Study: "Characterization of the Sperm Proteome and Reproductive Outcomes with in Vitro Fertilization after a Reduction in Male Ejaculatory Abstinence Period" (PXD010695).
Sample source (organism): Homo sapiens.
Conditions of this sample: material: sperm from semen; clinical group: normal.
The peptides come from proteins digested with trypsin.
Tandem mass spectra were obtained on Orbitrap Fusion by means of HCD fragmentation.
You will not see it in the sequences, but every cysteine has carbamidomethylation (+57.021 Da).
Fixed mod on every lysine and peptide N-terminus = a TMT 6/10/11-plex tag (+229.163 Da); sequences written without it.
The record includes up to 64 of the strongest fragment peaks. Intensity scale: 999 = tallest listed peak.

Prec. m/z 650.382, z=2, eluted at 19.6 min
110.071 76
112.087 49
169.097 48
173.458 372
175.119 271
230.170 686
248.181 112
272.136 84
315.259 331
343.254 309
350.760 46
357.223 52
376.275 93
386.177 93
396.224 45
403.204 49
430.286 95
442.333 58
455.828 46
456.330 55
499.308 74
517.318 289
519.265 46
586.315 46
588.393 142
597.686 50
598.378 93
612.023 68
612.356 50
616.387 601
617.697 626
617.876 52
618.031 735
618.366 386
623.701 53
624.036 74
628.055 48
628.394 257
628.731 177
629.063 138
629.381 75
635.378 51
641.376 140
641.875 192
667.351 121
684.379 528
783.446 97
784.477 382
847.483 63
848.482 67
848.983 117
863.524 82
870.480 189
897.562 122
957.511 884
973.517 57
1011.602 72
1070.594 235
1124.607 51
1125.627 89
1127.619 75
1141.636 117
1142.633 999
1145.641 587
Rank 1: ISSVPAINNR
Est. probability: 99%
PTMs: only the fixed ones; Elemental formula: C53[13C]4H99N16[15N]O17; Source protein: Prolargin (PRELP, P51888); Position in protein: 303-312; Residues whose order the peaks leave open: P5-A6
Interpreted peaks:
m/z 175.119: y1+
m/z 403.204: y3+
m/z 684.379: y6+
m/z 783.446: y7+
m/z 870.480: y8+
m/z 957.511: y9+
m/z 343.254: b1+
m/z 430.286: b2+
m/z 517.318: b3+
m/z 616.387: b4+
m/z 784.477: b6+
m/z 897.562: b7+
m/z 1011.602: b8+
m/z 272.136: y2-NH3+
m/z 386.177: y3-NH3+
m/z 667.351: y6-NH3+
m/z 499.308: b3-H2O+
m/z 598.378: b4-H2O+
m/z 315.259: a1+
m/z 588.393: a4+
m/z 641.376: prec-H2O++
m/z 641.875: prec-NH3++
m/z 169.097: int(PA)
m/z 396.224: int(PAIN)
m/z 112.087: immonium R-NH3
m/z 230.170: tag ion